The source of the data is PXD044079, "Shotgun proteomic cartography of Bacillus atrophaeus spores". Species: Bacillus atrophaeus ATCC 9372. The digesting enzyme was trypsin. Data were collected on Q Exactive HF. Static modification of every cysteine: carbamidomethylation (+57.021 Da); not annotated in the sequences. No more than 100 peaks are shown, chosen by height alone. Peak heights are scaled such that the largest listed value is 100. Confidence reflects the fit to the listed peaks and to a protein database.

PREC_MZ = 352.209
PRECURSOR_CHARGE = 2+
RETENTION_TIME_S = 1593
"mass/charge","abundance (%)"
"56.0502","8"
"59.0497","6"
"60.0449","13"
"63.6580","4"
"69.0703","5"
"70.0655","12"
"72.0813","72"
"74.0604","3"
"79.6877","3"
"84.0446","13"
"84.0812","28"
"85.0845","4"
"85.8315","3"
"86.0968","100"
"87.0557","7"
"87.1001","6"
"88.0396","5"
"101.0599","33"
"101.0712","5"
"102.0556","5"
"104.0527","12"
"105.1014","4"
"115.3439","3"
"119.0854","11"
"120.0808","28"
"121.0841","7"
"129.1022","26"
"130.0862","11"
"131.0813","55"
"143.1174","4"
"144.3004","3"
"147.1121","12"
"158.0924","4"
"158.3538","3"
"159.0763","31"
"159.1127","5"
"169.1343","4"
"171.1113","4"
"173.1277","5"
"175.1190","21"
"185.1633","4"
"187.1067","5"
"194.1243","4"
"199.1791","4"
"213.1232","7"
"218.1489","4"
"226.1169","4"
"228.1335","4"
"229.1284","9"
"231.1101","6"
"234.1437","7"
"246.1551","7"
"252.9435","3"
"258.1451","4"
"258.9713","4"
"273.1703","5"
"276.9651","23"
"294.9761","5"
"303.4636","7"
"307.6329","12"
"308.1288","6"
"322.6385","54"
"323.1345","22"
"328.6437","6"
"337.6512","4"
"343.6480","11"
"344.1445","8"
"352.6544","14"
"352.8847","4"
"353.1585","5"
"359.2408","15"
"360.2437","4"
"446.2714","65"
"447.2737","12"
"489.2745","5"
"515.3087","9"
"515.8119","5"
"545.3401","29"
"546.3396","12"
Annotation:
  175.1190 y1+
  246.1551 y2+
  359.2408 y3+
  446.2714 y4+
  545.3401 y5+
  273.1703 y5++
  159.0763 b2+
  258.1451 b3+
  158.0924 y1-NH3+
  229.1284 y2-NH3+
  60.0449 a1+
  131.0813 a2+
  143.1174 int AV-CO
  159.1127 int VS-CO
  171.1113 int AV
  187.1067 int VS
  72.0813 imm. V
  86.0968 imm. L/I
  87.1001 imm. L/I isotope
  360.2437 y3+ isotope
  447.2737 y4+ isotope
  546.3396 y5+ isotope
Best candidate: SAVSIAR
Probability correct: 99%
Modifications: none | Formula: C29H54N10O10 | Bonds covered: 5 of 6 | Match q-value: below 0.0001 | From protein: RNA helicase (BATR1942_21115, A0ABM5M4F1) | Position in protein: 437-443 | Species: Bacillus atrophaeus | Precursor neutral mass: 702.403 Da | Order taken from the database: S1-A2